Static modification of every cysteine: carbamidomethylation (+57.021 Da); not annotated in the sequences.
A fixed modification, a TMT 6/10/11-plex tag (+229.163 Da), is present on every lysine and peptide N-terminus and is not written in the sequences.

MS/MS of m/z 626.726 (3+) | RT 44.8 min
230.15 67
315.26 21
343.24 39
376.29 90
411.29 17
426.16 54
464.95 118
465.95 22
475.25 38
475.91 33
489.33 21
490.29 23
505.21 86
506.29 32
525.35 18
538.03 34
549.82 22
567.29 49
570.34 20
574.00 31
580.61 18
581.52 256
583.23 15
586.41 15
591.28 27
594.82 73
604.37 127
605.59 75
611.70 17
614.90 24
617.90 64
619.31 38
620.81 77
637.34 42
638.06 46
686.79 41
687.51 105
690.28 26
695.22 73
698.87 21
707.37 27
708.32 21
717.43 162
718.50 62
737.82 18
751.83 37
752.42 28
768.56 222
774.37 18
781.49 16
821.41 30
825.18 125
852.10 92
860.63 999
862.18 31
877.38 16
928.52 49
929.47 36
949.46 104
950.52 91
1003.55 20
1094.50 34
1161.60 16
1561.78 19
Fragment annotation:
315.26: a1
343.24: b1
376.29: y1
489.33: y2
490.29: b2
538.03: y5++
581.52: b6++
591.28: a3
594.82: y6++
619.31: b3
690.28: b4
717.43: y4
718.50: y4 M+1
751.83: b9++
768.56: y9++
Proposed peptide: IFEANKPMLK
Match confidence: 99%
Mods: only the fixed ones; Intensity explained: 26%; Backbone bonds with an ion: 8 of 9; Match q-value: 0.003; Protein match: Potassium binding protein Kbp (kbp, P0ADE6); Organism: Escherichia coli; Order taken from the database: P7-M8

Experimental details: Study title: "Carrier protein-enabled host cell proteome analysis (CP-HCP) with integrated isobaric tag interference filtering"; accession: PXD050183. The sample was sourced from Escherichia coli. Conditions of this sample: strain: DH5-alpha; material: cell lysate digest; medium: LB broth. The enzyme used for digestion was trypsin. Measured on Orbitrap Fusion (CID). Low-resolution MS/MS; allow 0.5 m/z on fragment masses.